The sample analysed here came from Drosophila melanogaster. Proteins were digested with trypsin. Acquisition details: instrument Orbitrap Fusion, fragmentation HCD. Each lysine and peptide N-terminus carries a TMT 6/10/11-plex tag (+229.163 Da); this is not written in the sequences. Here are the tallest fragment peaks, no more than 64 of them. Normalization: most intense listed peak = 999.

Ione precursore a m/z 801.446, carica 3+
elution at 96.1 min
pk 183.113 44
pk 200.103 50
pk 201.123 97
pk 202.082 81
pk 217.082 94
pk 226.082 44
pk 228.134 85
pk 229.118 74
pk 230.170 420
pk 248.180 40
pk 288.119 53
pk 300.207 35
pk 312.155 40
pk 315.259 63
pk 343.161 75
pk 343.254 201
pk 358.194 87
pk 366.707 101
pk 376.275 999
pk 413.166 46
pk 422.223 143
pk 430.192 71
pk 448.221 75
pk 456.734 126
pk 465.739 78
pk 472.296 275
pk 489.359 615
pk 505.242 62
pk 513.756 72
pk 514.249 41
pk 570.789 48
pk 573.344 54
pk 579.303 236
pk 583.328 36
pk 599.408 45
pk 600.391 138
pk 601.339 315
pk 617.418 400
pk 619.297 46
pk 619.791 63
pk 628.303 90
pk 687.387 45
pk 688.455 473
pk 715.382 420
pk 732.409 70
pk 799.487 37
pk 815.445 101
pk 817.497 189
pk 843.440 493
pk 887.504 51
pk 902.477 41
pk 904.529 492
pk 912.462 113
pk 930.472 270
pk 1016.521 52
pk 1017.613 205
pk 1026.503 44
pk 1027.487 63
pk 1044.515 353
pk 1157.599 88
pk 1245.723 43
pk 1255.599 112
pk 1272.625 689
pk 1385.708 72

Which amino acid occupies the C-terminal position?
Lysine [K].

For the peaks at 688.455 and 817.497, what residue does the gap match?
Difference 129.042, in line with glutamate (E) (residue mass 129.043).

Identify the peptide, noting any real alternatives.
IEENQSNLDILSEAQIK
Match confidence: 0.99

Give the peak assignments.
183.113,internal-LS-H2O
200.103,internal-AQ
201.123,internal-LS
202.082,internal-SN
217.082,internal-SE
228.134,internal-NL
229.118,internal-LD
230.170,intact tag
288.119,internal-SEA
315.259,a1
343.161,internal-NLD
343.254,b1
376.275,y1
430.192,internal-SNLD
472.296,b2
489.359,y2
573.344,a3
583.328,b3-H2O
599.408,y3-H2O
600.391,y3-NH3
601.339,b3
617.418,y3
687.387,a4
688.455,y4
715.382,b4
799.487,y5-H2O
815.445,a5
817.497,y5
843.440,b5
887.504,y6-NH3
902.477,a6
904.529,y6
912.462,b6-H2O
930.472,b6
1016.521,a7
1017.613,y7
1026.503,b7-H2O
1027.487,b7-NH3
1044.515,b7
1157.599,b8
1245.723,y9
1255.599,b9-NH3
1272.625,b9
1385.708,b10

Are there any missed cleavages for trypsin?
No.

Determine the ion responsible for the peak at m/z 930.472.
m/z 930.472 is due to b6, that is, the first 6 residues (IEENQS), charge 1+.